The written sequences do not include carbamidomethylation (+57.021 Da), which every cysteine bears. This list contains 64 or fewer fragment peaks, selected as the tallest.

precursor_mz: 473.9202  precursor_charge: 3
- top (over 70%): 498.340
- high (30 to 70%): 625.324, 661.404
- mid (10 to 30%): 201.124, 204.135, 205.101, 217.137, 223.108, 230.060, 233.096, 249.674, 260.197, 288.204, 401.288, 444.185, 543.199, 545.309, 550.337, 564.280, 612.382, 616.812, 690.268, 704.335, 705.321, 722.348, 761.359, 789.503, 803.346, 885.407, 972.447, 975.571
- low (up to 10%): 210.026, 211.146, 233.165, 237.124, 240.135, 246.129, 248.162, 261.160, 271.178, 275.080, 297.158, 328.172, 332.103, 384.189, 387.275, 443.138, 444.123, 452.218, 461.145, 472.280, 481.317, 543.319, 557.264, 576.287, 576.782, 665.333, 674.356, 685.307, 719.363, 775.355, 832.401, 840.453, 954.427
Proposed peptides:
  GLCNGEKYPILR 99%
Mods: only the fixed ones | Precursor error: +3.3 ppm | Backbone bonds with an ion: 8 of 11 | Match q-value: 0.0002 | Measured neutral mass: 1418.739 Da | Order not fixed by the main ion series: G1-L2, G5-E6, L11-R12
Peak labels: y2 (288.204); y3 (401.288); y4 (498.340); y4++ (249.674); y5 (661.404); y6 (789.503); y8 (975.571); y9++ (545.309); y10++ (625.324); y2-NH3 (271.178); y4-NH3 (481.317); y10-NH3++ (616.812); internal-CNG (332.103); internal-CNGE (461.145)

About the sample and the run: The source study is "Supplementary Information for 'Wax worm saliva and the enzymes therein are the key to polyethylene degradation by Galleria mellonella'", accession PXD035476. Taxonomy: Galleria mellonella. The sample: material: saliva; time: larva; medium: beeswax. Digested with trypsin. Measurements were performed with Q Exactive HF as the instrument.